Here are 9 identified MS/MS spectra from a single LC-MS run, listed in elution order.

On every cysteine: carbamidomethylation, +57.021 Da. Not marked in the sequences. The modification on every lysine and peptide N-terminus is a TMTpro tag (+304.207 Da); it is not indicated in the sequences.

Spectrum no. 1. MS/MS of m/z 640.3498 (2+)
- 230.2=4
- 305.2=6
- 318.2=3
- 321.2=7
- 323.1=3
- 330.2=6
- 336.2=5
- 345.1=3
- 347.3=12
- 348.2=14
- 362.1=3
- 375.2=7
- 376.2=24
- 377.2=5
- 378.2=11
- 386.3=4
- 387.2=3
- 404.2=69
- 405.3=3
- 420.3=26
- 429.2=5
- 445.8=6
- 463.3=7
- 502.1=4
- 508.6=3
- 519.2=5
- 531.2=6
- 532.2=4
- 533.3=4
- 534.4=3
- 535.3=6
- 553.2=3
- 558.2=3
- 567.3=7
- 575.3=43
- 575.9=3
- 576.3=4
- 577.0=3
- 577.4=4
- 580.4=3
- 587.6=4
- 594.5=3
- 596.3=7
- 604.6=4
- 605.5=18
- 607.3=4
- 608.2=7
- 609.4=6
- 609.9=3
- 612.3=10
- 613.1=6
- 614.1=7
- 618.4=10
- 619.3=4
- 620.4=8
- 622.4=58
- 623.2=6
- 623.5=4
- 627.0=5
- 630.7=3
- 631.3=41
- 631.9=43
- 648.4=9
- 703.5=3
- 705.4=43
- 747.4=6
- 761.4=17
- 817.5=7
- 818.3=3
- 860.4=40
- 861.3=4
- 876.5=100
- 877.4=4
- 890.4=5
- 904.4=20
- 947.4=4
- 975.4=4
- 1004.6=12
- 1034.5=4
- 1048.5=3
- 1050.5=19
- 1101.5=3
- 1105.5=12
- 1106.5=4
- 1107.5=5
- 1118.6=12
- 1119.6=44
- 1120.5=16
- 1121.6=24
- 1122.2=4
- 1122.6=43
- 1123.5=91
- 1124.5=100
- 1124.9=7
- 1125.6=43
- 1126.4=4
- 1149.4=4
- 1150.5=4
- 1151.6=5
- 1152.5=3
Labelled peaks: [(404.2, "y3"), (519.2, "y4"), (904.4, "y8"), (376.2, "b1"), (463.3, "b2"), (577.4, "b3"), (648.4, "b4"), (761.4, "b5"), (876.5, "b6"), (1004.6, "b7"), (1105.5, "b8"), (348.2, "a1"), (620.4, "a4"), (631.3, "prec-18^2"), (377.2, "b1 13C"), (405.3, "y3 13C"), (877.4, "b6 13C"), (1106.5, "b8 13C")]
Leading candidate: ASNAIDQTR
Assignment confidence: 0.99
Cleavages seen: 8 of 8
Protein: Putative DNA-binding protein (KY5_1438c, A0A291Q4M8)
Order taken from the database: none

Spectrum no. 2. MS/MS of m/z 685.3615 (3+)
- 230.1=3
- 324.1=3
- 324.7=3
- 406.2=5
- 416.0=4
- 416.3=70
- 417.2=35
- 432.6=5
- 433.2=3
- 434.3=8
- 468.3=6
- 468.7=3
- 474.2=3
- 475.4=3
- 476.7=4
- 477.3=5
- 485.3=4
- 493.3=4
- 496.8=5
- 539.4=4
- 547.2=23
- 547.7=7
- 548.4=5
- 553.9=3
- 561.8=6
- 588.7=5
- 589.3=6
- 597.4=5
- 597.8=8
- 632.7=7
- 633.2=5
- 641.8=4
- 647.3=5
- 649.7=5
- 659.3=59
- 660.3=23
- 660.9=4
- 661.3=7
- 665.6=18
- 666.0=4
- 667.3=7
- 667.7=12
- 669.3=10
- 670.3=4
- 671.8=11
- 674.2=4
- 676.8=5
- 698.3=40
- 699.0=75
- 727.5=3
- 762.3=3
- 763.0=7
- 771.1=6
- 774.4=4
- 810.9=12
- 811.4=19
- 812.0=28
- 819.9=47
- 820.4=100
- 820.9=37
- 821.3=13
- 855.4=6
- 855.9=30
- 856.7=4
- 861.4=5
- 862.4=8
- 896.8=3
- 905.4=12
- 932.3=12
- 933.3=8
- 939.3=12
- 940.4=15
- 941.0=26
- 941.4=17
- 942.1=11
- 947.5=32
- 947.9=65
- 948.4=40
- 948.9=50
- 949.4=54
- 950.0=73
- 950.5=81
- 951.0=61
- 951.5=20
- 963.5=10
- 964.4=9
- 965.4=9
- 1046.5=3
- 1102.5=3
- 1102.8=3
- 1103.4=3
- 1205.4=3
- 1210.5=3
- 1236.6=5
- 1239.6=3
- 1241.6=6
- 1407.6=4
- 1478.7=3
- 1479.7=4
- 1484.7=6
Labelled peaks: [(416.3, "y4"), (659.3, "y7"), (774.4, "y8"), (861.4, "y9"), (932.3, "y10"), (1102.5, "y12"), (1407.6, "y15"), (434.3, "b1"), (647.3, "b3"), (597.4, "b9^2"), (698.3, "b11^2"), (820.4, "b14^2"), (547.2, "b14^3"), (855.9, "b15^2"), (905.4, "b16^2"), (940.4, "b17^2"), (406.2, "a1"), (810.9, "y17^2 or b14-18^2"), (660.3, "y7 13C"), (933.3, "y10 13C")]
Leading candidate: EGRPHAGLASDGADAVAR
Assignment confidence: 0.99
Cleavages seen: 11 of 17
Protein: non-specific serine/threonine protein kinase (KY5_2389c, A0A291Q7F2)
Order taken from the database: G2-R3, P4-A6, G7-L8, G12-D14

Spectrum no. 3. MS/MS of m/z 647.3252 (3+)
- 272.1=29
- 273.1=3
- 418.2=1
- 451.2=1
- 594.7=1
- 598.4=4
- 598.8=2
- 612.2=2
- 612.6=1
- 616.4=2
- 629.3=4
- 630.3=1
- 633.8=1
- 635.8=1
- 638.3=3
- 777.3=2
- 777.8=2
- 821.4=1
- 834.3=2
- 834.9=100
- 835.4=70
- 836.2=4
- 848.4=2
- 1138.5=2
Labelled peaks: [(272.1, "y2"), (848.4, "b5"), (598.4, "b8^2"), (834.9, "b13^2"), (629.3, "y6-17"), (630.3, "y6-17 13C")]
Leading candidate: GYGHEPLHVSGDDPR
Assignment confidence: 0.90
Cleavages seen: 3 of 14
Protein: Probable phosphoketolase (KY5_7543c, A0A291QLH4)
Order taken from the database: G1-E5, P6-H8, V9-D13, P14-R15

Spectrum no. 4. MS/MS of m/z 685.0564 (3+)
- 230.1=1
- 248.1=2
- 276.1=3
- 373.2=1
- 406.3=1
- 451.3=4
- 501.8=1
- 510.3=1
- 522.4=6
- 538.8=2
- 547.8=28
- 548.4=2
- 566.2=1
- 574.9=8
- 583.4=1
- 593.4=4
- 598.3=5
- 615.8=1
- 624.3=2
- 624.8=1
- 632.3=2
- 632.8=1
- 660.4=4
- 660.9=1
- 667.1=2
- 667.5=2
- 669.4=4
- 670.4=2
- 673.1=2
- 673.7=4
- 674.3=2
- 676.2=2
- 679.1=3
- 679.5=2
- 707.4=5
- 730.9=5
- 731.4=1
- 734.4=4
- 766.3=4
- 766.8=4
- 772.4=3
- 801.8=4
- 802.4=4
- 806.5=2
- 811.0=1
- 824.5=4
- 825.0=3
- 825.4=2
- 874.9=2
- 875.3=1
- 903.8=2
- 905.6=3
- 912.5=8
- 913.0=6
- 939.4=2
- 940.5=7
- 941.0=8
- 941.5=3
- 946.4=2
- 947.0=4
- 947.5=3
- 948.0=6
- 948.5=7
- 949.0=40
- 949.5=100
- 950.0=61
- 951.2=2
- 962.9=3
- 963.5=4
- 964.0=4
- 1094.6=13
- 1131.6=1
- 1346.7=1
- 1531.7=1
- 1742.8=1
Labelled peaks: [(451.3, "y1"), (522.4, "y2"), (593.4, "y3"), (707.4, "y4"), (806.5, "y5"), (905.6, "y6"), (660.4, "y9^2"), (824.5, "y13^2"), (734.4, "b5"), (574.9, "b8^2"), (624.3, "b9^2"), (1346.7, "b10"), (730.9, "b11^2"), (766.3, "b12^2")]
Leading candidate: TGAAEREEVVNAAK
Assignment confidence: 0.90
Cleavages seen: 8 of 13
Protein: beta-N-acetylhexosaminidase (KY5_2925c, A0A291Q8Z3)
Order taken from the database: G2-E5, R6-E8

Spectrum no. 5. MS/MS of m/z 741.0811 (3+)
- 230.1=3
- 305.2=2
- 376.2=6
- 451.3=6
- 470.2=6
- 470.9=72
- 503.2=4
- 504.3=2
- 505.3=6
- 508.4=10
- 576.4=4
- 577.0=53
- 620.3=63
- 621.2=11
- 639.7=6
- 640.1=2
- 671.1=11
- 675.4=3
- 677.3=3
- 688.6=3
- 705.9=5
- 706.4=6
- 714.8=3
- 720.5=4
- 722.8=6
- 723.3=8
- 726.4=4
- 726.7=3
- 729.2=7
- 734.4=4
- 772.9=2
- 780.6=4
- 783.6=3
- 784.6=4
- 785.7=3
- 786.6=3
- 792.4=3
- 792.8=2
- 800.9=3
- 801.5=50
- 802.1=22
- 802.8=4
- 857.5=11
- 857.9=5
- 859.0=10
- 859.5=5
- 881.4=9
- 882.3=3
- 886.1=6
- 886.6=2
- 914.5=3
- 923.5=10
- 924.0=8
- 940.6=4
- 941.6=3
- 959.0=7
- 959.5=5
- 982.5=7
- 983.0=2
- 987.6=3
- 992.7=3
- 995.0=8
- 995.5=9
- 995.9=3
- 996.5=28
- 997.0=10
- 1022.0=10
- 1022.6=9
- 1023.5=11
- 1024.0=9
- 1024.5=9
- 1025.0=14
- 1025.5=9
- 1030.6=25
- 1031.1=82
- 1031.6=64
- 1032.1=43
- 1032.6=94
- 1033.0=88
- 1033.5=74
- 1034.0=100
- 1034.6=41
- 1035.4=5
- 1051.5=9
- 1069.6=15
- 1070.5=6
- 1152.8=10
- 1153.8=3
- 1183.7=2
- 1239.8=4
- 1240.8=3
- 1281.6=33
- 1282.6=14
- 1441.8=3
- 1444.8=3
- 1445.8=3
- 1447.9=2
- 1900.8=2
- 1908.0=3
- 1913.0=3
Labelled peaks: [(451.3, "y1"), (508.4, "y2"), (940.6, "y3"), (470.9, "y3^2"), (1152.8, "y5"), (577.0, "y5^2"), (1239.8, "y6"), (671.1, "y7^2"), (772.9, "y9^2"), (801.5, "y10^2"), (859.0, "y11^2"), (923.5, "y12^2"), (376.2, "b1"), (505.3, "b2"), (620.3, "b3"), (677.3, "b4"), (734.4, "b5"), (881.4, "b6"), (982.5, "b7"), (1069.6, "b8"), (1281.6, "b10"), (857.5, "b11^2"), (886.1, "b12^2"), (1051.5, "b8-18"), (706.4, "a5"), (621.2, "b3 13C"), (882.3, "b6 13C"), (941.6, "y3 13C"), (1070.5, "b8 13C"), (1153.8, "y5 13C"), (1240.8, "y6 13C"), (1282.6, "b10 13C")]
Leading candidate: AEDGGFTSPDKGK
Assignment confidence: 0.99
Cleavages seen: 11 of 12
Protein: Nucleoside ABC transporter, periplasmic nucleoside-binding protein (KY5_5018, A0A291QET9)
Order taken from the database: P9-D10

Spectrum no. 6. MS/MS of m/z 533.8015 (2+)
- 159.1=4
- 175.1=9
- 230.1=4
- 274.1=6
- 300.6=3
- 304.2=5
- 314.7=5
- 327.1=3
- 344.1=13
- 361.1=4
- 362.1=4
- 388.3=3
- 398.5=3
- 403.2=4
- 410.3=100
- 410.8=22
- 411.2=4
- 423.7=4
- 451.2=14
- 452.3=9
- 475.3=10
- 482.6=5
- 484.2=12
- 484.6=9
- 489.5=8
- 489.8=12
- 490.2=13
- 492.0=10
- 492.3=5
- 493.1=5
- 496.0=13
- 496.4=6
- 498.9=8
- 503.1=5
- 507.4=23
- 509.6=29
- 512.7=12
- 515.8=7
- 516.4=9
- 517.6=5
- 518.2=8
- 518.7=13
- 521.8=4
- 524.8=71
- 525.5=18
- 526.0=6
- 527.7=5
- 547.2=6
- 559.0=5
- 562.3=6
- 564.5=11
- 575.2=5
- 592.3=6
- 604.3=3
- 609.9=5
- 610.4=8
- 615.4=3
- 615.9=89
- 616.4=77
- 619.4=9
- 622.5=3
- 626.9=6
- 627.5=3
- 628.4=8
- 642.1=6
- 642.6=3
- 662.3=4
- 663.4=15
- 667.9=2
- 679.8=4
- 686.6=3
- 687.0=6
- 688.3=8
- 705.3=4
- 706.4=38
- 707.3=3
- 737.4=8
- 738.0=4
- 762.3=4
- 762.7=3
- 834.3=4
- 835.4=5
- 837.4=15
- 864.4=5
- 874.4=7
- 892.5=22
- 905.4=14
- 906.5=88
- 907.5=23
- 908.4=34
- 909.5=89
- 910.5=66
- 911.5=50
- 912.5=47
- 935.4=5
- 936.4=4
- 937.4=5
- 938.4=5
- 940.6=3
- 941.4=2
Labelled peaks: [(175.1, "y1"), (361.1, "y2"), (592.3, "y5"), (705.3, "y6"), (362.1, "b1"), (475.3, "b2"), (562.3, "b3"), (619.4, "b4"), (706.4, "b5"), (892.5, "b6"), (874.4, "b6-18"), (344.1, "y2-17 or y6-18^2"), (524.8, "prec-18^2"), (159.1, "imm(W)"), (707.3, "b5 13C")]
Leading candidate: GLSGSWR
Assignment confidence: 0.90
Cleavages seen: 6 of 6
Protein: Circadian input-output histidine kinase CikA (KY5_2675, A0A291Q895)
Order taken from the database: none

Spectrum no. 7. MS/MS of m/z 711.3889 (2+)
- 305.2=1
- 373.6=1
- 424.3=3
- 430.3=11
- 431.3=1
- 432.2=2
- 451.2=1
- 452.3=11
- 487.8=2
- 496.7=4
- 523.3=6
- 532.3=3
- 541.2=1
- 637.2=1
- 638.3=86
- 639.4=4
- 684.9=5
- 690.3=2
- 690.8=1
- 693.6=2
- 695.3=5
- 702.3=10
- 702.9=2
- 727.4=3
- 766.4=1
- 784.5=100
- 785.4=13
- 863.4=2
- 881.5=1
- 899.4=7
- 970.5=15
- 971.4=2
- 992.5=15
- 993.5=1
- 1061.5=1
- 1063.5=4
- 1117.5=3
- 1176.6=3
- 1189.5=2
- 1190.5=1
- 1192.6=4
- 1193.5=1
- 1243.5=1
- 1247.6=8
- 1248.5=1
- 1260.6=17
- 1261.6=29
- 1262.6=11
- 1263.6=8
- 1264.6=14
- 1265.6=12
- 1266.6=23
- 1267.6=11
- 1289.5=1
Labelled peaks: [(430.3, "y4"), (727.4, "y7"), (784.5, "y8"), (899.4, "y9"), (970.5, "y10"), (452.3, "b1"), (523.3, "b2"), (638.3, "b3"), (695.3, "b4"), (863.4, "b6"), (992.5, "b7"), (1063.5, "b8"), (1176.6, "b9"), (1247.6, "b10"), (881.5, "y9-18"), (424.3, "a1"), (702.3, "prec-18^2"), (431.3, "y4 13C"), (639.4, "b3 13C"), (785.4, "y8 13C"), (971.4, "y10 13C"), (993.5, "b7 13C"), (1248.5, "b10 13C")]
Leading candidate: FADGPAEALAR
Assignment confidence: 0.99
Cleavages seen: 9 of 10
Protein: Argininosuccinate lyase (argH, A0A291Q4E4)
Order taken from the database: P5-A6

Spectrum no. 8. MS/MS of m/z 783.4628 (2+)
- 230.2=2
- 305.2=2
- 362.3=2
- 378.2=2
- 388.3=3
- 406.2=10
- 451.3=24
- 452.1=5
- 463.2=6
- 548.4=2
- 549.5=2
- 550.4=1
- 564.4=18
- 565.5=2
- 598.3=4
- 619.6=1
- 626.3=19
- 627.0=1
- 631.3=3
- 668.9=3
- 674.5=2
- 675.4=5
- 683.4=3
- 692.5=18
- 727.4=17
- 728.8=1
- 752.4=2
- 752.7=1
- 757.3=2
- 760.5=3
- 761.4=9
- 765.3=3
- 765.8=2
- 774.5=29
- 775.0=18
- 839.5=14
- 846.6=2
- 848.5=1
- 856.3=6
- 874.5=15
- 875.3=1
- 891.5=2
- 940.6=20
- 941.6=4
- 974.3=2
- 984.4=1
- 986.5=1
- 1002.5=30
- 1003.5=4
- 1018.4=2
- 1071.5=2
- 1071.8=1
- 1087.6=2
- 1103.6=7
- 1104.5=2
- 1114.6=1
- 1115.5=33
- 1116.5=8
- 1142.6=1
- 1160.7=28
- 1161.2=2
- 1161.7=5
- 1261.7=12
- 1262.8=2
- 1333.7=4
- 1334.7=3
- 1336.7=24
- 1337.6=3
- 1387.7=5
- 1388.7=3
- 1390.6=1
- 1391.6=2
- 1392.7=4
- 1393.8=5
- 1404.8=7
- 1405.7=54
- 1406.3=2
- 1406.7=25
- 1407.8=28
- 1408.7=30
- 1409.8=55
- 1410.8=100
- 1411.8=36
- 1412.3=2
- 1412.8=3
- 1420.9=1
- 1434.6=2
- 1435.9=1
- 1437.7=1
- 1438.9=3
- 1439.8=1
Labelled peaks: [(451.3, "y1"), (564.4, "y2"), (692.5, "y3"), (839.5, "y4"), (940.6, "y5"), (1103.6, "y6"), (1160.7, "y7"), (406.2, "b1"), (463.2, "b2"), (626.3, "b3"), (727.4, "b4"), (874.5, "b5"), (1002.5, "b6"), (1115.5, "b7"), (674.5, "y3-18"), (675.4, "y3-17"), (856.3, "b5-18"), (598.3, "a3"), (774.5, "prec-18^2"), (452.1, "y1 13C"), (565.5, "y2 13C"), (875.3, "b5 13C"), (941.6, "y5 13C"), (1003.5, "b6 13C"), (1104.5, "y6 13C"), (1116.5, "b7 13C")]
Leading candidate: TGYTFQLK
Assignment confidence: 0.99
Cleavages seen: 7 of 7
Protein: Uncharacterized protein (KY5_6407c, A0A291QJ05)
Order taken from the database: none

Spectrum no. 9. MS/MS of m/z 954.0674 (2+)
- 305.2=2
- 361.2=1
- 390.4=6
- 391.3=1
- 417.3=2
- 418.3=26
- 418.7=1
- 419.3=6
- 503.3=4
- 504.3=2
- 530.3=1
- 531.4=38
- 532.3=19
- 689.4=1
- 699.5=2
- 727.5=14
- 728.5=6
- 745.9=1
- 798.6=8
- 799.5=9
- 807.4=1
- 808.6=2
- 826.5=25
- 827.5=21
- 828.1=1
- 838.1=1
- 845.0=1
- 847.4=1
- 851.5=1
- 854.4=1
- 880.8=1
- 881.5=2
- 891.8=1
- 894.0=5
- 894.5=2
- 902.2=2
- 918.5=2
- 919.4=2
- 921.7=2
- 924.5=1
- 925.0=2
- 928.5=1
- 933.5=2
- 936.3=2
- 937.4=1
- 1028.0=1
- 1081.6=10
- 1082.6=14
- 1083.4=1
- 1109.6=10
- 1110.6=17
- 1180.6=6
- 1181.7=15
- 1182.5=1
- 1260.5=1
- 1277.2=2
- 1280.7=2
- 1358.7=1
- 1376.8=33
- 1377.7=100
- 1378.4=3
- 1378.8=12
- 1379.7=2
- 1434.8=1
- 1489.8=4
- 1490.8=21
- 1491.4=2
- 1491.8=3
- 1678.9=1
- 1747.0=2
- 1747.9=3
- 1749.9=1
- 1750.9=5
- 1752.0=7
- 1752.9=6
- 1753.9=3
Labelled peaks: [(361.2, "y3"), (826.5, "y8"), (1109.6, "y11"), (1376.8, "y14"), (1489.8, "y15"), (418.3, "b1"), (531.4, "b2"), (798.6, "b5"), (1081.6, "b8"), (808.6, "y8-18"), (390.4, "a1"), (503.3, "a2"), (727.5, "y7 or b4")]
Leading candidate: LIPVAPADVPGVLGER
Assignment confidence: 0.90
Cleavages seen: 5 of 15
Protein: Kynureninase (kynU, A0A291QCQ2)
Order taken from the database: P3-A5, P6-D8, V9-L13, G14-R16

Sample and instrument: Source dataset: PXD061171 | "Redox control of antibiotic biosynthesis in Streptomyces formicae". Biological source: Streptomyces formicae. Conditions of this sample: material: whole-cell biomass; medium: SFM agar; time: 5 days growth. The enzyme used for digestion was trypsin. Setup: Orbitrap Eclipse, CID. Fragment masses are of low resolution, good to about 0.5 m/z.